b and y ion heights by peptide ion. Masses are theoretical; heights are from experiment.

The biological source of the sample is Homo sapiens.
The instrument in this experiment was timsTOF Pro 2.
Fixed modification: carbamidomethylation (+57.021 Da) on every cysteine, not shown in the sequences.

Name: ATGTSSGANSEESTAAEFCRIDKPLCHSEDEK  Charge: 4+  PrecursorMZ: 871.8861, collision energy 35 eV
276.155	760	y2
331.161	999	b4
418.193	537	b5
505.225	626	b6
607.257	276	y5
621.793	768	y10 2+
633.284	626	b8
834.359	992	b10
1067.488	67	y17 2+
1114.483	246	y9
1242.578	597	y10
1369.605	917	y23 2+

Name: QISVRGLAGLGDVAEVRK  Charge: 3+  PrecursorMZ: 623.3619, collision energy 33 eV
408.732	859	y7 2+
437.243	874	y8 2+
531.325	343	y4
584.328	265	b12 2+
584.352	851	b5
602.362	991	y5
754.457	421	b7
813.968	687	y16 2+
816.457	882	y7
825.494	562	b8
873.479	780	y8
995.600	359	b10
1167.648	429	b12
1266.716	999	b13

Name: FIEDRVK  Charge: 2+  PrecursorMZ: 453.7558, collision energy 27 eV
246.181	134	y2
261.160	194	b2
402.282	275	y3
517.309	76	y4
646.352	999	y5
661.330	105	b5
759.436	491	y6
760.399	112	b6